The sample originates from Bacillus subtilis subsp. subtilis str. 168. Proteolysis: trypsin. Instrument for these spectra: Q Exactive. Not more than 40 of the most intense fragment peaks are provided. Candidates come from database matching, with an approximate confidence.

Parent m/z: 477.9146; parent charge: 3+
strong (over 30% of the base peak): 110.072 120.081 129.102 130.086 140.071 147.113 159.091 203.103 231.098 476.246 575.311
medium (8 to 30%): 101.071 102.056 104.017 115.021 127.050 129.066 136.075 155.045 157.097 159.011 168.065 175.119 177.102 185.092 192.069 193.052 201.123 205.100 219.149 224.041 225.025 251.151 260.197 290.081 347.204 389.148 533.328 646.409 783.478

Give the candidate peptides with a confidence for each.
TETMWHLSSVIK 99%

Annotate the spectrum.
129.102 is y1-H2O | 147.113 is y1 | 203.103 is a2 | 130.086 is y1-NH3 | 110.072 is immonium H | 159.091 is immonium W | 231.098 is b2 | 102.056 is immonium E | 260.197 is y2 | 533.328 is y5 | 646.409 is y6 | 783.478 is y7

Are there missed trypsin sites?
No missed cleavages.

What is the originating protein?
Isochorismate synthase DhbC (dhbC, P45744), residues 275 to 286.

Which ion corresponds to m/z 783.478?
m/z 783.478: y7, the last 7 residues (HLSSVIK), charge 1+.